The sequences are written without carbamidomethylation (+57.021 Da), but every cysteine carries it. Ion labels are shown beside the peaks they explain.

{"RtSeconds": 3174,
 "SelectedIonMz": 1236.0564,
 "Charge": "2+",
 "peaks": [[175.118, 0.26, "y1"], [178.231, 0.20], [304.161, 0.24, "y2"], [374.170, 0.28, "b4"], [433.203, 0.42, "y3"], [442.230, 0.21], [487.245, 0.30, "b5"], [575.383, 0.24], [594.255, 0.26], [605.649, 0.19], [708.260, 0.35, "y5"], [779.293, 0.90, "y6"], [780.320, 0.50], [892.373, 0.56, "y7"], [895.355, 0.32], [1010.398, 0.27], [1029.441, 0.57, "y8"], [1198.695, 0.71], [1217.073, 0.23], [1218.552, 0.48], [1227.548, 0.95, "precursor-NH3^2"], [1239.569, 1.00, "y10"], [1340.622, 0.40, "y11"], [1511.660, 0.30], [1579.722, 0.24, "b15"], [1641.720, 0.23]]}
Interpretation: ASTNIQDTEGNTPLHLACDEER
P(correct): 0.99
PTMs: only the fixed ones
Elemental formula: C99H159N31O41S
Theoretical neutral mass: 2470.1030 Da
Error: -1.9 ppm
Bond coverage: 11 of 21
Precursor neutral mass: 2470.098 Da
Stretches of unproven order: A1-N4, Q6-N11, P13-L14, C18-D19

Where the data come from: The analysed material came from Homo sapiens. Sample details: material: retinal pigment epithelium, organelle-enriched fraction; clinical group: early AMD (Minnesota Grading System stage 2). Protease: trypsin. For these measurements the instrument was Orbitrap Fusion Lumos.